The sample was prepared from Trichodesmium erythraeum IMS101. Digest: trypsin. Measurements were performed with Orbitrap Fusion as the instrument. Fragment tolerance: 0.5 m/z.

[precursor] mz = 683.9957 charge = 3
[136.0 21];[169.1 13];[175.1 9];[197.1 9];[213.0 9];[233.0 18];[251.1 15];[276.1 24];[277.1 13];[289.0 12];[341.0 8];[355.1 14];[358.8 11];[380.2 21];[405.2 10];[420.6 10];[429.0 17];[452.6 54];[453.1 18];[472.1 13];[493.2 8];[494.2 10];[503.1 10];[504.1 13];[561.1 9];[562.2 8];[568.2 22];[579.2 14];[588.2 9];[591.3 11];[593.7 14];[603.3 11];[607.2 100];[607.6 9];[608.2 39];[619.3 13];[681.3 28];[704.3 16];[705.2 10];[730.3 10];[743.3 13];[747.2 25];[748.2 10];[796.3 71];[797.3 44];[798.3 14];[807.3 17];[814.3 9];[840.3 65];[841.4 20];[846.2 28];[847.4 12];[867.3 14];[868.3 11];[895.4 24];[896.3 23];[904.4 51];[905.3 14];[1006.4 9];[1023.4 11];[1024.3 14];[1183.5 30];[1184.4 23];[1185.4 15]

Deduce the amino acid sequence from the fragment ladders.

The precursor is at m/z 683.9957, its charge is 3+, and its neutral mass is 2048.965 Da.

From the C-terminus, the y series, with water plus one proton (19.018) as its origin:
y1 175.1: +156.1 = R
y2 276.1: +101.0 = T
y3 405.2: +129.1 = E
y4 568.2: +163.0 = Y
y5 681.3: +113.1 = L/I
y6 796.3: +115.0 = D
y7 895.4: +99.1 = V
y8 1023.4: +128.0 = K/Q
y9 1183.5: +160.1 = C(+57.02)
Interval from the last y ion to the full peptide (MH+): 866.5 = residues left unassigned

In the b series, reading runs from the N-terminus and begins at a proton (1.007):
b2 251.1: +250.1 = possibly H + L/I, or S + Y (order not shown)
b3 380.2: +129.1 = E
b4 493.2: +113.0 = L/I
b5 607.2: +114.0 = N
b6 704.3: +97.1 = P
b7 867.3: +163.0 = Y

These steps get as far as <250.1>ELNPYC[+57.0215](K/Q)VDLYETR, leaving the gaps open. L = Leu or Ile.

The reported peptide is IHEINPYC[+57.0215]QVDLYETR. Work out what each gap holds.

250.1 = IH (calculated 250.143)
Its calculated mass is 2048.963 Da, and the precursor gives 2048.965.

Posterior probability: 0.99
Ions assigned: 136.0 imm(Y), 175.1 y1, 233.0 b2-H2O, 251.1 b2, 276.1 y2, 380.2 b3, 405.2 y3, 493.2 b4, 568.2 y4, 579.2 a5, 607.2 b5, 681.3 y5, 704.3 b6, 705.2 b6 isotope, 796.3 y6, 797.3 y6 isotope, 814.3 b13-H2O++, 867.3 b7, 895.4 y7, 1023.4 y8, 1183.5 y9, 1184.4 y9 isotope